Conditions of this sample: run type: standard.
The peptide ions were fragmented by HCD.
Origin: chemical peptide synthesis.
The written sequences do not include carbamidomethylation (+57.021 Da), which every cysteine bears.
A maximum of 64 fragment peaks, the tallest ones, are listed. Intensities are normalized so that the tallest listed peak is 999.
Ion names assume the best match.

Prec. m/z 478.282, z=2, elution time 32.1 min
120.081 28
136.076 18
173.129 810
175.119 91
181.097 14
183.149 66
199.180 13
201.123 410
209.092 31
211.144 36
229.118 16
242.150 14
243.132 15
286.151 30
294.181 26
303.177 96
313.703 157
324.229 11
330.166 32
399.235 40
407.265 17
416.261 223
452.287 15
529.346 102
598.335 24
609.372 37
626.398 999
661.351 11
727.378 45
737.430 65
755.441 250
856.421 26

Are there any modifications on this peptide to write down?
No, none.

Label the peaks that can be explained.
175.119 -> y1; 303.177 -> y2; 416.261 -> y3; 529.346 -> y4; 626.398 -> y5; 313.703 -> y5^2; 755.441 -> y6; 201.123 -> b2; 330.166 -> b3; 286.151 -> y2-17; 399.235 -> y3-17; 609.372 -> y5-17; 737.430 -> y6-18; 173.129 -> a2; 183.149 -> internal PI-28; 211.144 -> internal PI; 242.150 -> internal LQ; 243.132 -> internal LE; 324.229 -> internal PIL; 452.287 -> internal PILQ

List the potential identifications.
SLEPILQR
Match probability: 99%

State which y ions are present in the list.
y1, y2, y3, y4, y5 and y6.